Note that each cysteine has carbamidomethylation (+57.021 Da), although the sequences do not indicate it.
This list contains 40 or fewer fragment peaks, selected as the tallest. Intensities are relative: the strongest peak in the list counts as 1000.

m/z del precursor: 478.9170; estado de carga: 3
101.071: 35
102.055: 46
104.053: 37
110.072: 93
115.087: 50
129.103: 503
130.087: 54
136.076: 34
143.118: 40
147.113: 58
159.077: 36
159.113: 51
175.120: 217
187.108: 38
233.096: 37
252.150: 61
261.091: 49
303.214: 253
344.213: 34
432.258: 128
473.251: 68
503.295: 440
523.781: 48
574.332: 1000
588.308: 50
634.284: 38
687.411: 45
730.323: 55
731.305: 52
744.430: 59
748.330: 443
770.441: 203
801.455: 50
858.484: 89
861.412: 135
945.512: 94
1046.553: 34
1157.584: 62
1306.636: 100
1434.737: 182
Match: KMETSGGGLAAEKR (high, 99%)
Elemental formula: C58H103N19O21S
Calculated monoisotopic mass: 1433.7297 Da
Bond coverage: 13 of 13
Source protein: Nuclear segregation protein (Tb10.61.2670, Q388I7)
Annotated peaks: y5 (574.332) | b8 (748.330) | y4 (503.295) | y2 (303.214) | y1 (175.120) | p (1434.737) | b9 (861.412) | y3 (432.258) | y13 (1306.636) | y10 (945.512) | y9 (858.484) | y10++ (473.251) | y12-H2O (1157.584) | y4++ (252.150) | y7 (744.430) | b8-H2O (730.323) | b8-NH3 (731.305) | y8 (801.455) | y12++ (588.308) | internal-ME (261.091) | y11++ (523.781) | E immonium (102.055) | y6 (687.411) | b6 (634.284) | M immonium (104.053) | internal-ME-CO (233.096) | y6++ (344.213) | y11 (1046.553)

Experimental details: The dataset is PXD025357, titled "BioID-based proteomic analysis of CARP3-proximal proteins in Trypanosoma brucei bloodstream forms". The sample originates from Trypanosoma brucei. BioID streptavidin enrichment; short SDS-PAGE single band, reduction, alkylation, in-gel trypsin digest; nanoLC C18 108 min gradient on Q Exactive, positive mode, top-12 data-dependent HCD. Conditions of this sample: material: cells; time: bloodstream form. Proteolysis: trypsin. The mass spectrometer used for acquisition was Q Exactive. Fragments with a clear isotope pattern were recalculated as singly charged ions.